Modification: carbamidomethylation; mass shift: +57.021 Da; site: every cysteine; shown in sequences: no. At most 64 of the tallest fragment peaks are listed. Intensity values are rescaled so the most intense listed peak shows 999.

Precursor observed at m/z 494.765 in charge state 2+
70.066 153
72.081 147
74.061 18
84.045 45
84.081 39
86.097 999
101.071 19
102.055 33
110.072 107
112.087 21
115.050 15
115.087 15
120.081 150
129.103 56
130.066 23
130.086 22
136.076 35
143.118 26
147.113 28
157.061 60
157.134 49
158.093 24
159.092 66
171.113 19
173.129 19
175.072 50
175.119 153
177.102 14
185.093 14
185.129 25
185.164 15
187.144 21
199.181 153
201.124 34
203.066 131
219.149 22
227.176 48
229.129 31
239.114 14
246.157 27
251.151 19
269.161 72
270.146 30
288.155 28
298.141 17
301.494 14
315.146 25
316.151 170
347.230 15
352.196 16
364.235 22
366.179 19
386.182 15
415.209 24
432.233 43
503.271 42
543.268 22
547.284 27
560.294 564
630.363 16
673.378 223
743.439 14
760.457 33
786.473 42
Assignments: y_1 +R 175.119 | y_2 +A 246.157 | y_3 +W 432.233 | y_4 +A 503.271 | y_5 +G 560.294 | y_6 +L 673.378 | b_2 +SD 203.066 | b_3 +L 316.151 | y_1-NH3 158.093 | y_2-NH3 229.129 | y_3-NH3 415.209 | y_5-NH3 543.268 | b_3-H2O 298.141 | a_2 175.072 | a_3 288.155 | int LG-CO 143.118 | int LG 171.113 | int LL-CO 199.181 | int LL 227.176 | int GAW 315.146 | int GAWA 386.182 | imm. L/I 86.097 | imm. R-NH3 112.087 | imm. W 159.092
Candidate peptides:
1. SDLLGAWAR, 0.99
Modifications: none | Chemical formula: C44H69N13O13 | Explained intensity: 66% | Protein match: NUDIX domain-containing protein (OGH68_20040, A0ABY6I956) | Protein's organism: Streptomyces peucetius | Neutral mass: 987.515 Da | Order not fixed by the main ion series: S1-D2

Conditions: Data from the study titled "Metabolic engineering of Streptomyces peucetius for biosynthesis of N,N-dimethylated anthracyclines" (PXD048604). Sample origin: Streptomyces peucetius subsp. caesius. The digesting enzyme was trypsin. Setup: Q Exactive HF, HCD.